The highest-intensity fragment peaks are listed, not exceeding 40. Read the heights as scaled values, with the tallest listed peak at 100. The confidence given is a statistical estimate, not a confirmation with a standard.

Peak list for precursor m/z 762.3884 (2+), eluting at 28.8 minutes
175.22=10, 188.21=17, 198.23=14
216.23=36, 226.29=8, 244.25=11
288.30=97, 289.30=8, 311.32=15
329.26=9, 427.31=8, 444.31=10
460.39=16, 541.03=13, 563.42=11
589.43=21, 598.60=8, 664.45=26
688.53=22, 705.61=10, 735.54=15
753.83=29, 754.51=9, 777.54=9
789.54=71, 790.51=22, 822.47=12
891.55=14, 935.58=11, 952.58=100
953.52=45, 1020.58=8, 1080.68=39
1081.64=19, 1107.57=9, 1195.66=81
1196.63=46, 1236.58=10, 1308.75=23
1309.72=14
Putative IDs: {"NTIDKYTVEGDLR": 0.99}
Modified residues: none; Formula: C65H106N18O24; Monoisotopic mass: 1522.7627 Da; Precursor error: -0.3 ppm; Intensity explained: 87%; Bond coverage: 11 of 12; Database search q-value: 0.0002; Measured neutral mass: 1522.762 Da
Ion assignments:
m/z 175.22: y1
m/z 188.21: a2
m/z 198.23: b2-18
m/z 216.23: b2
m/z 288.30: y2
m/z 311.32: b3-18
m/z 329.26: b3
m/z 427.31: b4-17
m/z 444.31: b4
m/z 460.39: y4
m/z 541.03: y9^2
m/z 589.43: y5
m/z 598.60: y10^2
m/z 688.53: y6
m/z 705.61: y12^2
m/z 735.54: b6
m/z 753.83: precursor-18^2
m/z 789.54: y7
m/z 790.51: y7 13C
m/z 935.58: b8
m/z 952.58: y8
m/z 953.52: y8 13C
m/z 1080.68: y9
m/z 1081.64: y9 13C
m/z 1195.66: y10
m/z 1196.63: y10 13C
m/z 1236.58: b11
m/z 1308.75: y11
m/z 1309.72: y11 13C

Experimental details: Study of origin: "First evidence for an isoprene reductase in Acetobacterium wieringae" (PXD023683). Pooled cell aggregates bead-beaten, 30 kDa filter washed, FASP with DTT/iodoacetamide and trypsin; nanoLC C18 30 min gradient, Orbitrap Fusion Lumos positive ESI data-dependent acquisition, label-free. Recorded for this sample: organism: enrichment culture (Acetobacterium wieringae and Comamonas sp.); material: cells; medium: H2/bicarbonate minimal medium; treatment: no isoprene; time: 10 days. Enzyme used for proteolysis: trypsin. MS/MS on Orbitrap Fusion Lumos, fragmentation by HCD. Fragment tolerance: 0.5 m/z.